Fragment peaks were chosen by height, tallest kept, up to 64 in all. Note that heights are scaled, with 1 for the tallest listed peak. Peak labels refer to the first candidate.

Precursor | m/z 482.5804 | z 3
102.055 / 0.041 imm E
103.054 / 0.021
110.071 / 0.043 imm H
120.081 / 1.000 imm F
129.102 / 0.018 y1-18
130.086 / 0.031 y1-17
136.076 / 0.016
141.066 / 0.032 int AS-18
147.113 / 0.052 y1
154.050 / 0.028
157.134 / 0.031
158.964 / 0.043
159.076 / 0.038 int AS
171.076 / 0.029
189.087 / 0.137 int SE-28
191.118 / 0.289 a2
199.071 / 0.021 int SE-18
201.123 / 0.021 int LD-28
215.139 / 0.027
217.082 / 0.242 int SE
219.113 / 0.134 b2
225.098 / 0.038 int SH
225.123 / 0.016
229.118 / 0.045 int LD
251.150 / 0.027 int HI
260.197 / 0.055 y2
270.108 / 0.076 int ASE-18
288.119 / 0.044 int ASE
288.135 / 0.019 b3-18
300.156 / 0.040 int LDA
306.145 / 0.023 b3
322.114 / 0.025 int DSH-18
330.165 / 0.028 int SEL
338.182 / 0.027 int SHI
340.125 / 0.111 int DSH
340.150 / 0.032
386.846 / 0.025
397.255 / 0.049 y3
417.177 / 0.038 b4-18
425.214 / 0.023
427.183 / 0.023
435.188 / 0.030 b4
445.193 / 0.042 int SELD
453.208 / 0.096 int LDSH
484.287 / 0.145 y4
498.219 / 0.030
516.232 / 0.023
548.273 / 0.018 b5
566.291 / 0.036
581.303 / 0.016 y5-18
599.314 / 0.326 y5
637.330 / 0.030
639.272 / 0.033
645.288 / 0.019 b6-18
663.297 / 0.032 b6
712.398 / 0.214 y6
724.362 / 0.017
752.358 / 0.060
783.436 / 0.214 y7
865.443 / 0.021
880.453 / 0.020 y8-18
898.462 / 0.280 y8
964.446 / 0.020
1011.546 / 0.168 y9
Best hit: FASELDALDSHIK, confident
Modifications: none
Chemical formula: C64H100N16O22
Theoretical neutral mass: 1444.7198 Da
Precursor error: -0.3 ppm
Backbone bonds with an ion: 11 of 12
Taxon: Nitrososphaera viennensis
Residues whose order the peaks leave open: F1-A2

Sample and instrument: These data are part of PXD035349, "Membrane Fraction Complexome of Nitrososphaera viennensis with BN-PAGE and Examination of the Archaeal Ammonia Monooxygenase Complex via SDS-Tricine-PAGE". Source organism: Nitrososphaera viennensis EN76. Conditions of this sample: strain: EN76; material: membrane fraction; medium: freshwater medium with ammonium chloride and pyruvate; setting: continuous bioreactor culture; extract: n-dodecyl-beta-D-maltoside solubilised membrane proteins, gel bands. The peptides result from digestion with trypsin. The instrument was Q Exactive HF. Note that fragments of known charge are reported as if singly charged.